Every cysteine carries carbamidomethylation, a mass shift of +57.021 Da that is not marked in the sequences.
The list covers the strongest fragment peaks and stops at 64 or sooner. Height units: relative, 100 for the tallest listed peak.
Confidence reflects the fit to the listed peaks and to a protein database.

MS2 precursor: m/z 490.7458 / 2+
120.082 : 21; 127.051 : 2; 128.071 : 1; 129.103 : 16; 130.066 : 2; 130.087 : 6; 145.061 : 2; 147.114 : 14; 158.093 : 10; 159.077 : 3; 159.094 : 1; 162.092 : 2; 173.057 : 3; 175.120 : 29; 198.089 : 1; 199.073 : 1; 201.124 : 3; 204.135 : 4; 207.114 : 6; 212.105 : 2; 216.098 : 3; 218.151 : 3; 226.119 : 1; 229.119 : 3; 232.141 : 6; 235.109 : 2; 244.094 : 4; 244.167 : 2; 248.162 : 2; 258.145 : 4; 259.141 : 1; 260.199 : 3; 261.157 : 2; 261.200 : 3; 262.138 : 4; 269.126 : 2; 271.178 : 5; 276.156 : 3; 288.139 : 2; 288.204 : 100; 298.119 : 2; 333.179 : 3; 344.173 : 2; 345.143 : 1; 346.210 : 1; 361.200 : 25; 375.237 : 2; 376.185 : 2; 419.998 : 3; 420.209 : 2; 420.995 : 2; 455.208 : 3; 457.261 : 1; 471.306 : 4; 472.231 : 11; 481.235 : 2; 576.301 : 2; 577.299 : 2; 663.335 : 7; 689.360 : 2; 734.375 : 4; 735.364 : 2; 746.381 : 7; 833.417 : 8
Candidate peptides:
1. FSGSQQQAK	0.99
PTMs: none
Chemical formula: C41H65N13O15
Precursor mass error: +4.8 ppm
Cleavages seen: 6 of 8
Fragment annotation: {"imm(F)": 120.08, "y1-18": 129.10, "y1": 147.11, "y8": 833.42, "y7": 746.38, "a2": 207.11, "y1-17": 130.09, "y2": 218.15, "y2-17": 201.12, "b2": 235.11, "y6": 689.36, "y3": 346.21}

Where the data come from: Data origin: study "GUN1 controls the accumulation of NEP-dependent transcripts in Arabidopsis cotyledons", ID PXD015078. The analysed material came from Arabidopsis thaliana. Sample details: strain: Col-0; genotype: wild type; material: seedlings (cotyledons); treatment: none (no lincomycin); time: 6 days after sowing; extract: soluble protein fraction. Protease used: trypsin. Source instrument: Q Exactive.